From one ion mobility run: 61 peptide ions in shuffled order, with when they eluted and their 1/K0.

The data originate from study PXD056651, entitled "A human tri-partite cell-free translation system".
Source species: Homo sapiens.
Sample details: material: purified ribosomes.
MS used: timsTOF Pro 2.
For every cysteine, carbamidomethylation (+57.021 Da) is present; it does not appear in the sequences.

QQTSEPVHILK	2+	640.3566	32.4	0.975
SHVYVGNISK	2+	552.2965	21.3	0.870
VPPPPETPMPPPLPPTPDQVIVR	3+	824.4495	95.8	0.941
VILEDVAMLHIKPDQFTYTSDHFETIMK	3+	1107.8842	96.6	1.148
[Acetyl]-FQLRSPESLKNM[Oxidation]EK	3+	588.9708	78.7	0.859
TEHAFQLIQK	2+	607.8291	40.4	0.924
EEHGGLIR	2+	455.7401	14.4	0.782
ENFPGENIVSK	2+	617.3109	53.7	0.892
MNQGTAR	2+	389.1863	7.1	0.712
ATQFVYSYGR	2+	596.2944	46.5	0.917
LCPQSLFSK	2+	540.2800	61.2	0.866
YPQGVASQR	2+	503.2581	16.9	0.811
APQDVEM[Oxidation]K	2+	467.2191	10.0	0.784
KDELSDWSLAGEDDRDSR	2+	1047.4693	50.6	1.149
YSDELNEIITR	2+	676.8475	65.0	0.953
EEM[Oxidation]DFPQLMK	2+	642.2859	62.3	0.960
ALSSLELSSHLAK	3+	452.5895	52.9	0.810
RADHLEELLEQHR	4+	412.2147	42.1	0.745
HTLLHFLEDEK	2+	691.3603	56.9	1.000
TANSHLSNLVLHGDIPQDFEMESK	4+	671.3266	73.7	0.939
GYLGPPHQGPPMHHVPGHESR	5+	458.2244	26.0	0.802
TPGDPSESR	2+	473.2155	9.7	0.769
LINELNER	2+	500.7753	34.1	0.845
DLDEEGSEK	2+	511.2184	12.5	0.805
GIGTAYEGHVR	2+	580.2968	22.5	0.929
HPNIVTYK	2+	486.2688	20.7	0.814
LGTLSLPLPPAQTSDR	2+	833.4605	85.3	1.061
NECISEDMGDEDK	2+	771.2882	29.0	0.973
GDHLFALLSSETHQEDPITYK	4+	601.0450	77.4	0.855
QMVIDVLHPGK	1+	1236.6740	61.7	1.548
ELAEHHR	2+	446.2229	3.2	0.756
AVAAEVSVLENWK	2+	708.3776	96.9	0.979
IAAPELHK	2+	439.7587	25.3	0.770
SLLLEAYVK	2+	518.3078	75.3	0.910
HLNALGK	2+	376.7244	12.2	0.777
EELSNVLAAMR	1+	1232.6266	77.1	1.544
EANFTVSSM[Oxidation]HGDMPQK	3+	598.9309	32.3	0.913
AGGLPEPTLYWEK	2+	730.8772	79.0	0.982
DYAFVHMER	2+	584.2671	50.4	0.912
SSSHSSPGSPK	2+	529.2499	5.2	0.808
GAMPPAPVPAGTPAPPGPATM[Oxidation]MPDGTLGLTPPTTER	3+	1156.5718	100.3	1.103
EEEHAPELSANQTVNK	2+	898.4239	28.0	1.064
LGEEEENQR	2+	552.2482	11.1	0.859
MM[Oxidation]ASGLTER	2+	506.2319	21.5	0.834
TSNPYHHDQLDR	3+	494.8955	11.7	0.796
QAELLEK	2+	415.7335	23.9	0.754
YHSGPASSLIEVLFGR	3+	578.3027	103.6	0.769
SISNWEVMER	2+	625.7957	59.0	0.915
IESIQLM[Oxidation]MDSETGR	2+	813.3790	60.6	1.026
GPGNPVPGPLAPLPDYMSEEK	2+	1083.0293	88.3	1.180
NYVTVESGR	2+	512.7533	24.1	0.816
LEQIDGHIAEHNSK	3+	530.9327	21.8	0.809
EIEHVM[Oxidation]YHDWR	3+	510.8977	32.1	0.816
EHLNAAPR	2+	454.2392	10.1	0.792
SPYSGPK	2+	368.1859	11.5	0.718
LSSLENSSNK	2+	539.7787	19.8	0.861
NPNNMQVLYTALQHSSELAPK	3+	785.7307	88.1	1.022
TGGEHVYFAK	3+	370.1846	22.2	0.727
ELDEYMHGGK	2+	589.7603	26.9	0.894
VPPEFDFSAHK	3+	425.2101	51.6	0.728
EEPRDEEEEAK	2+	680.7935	9.2	0.937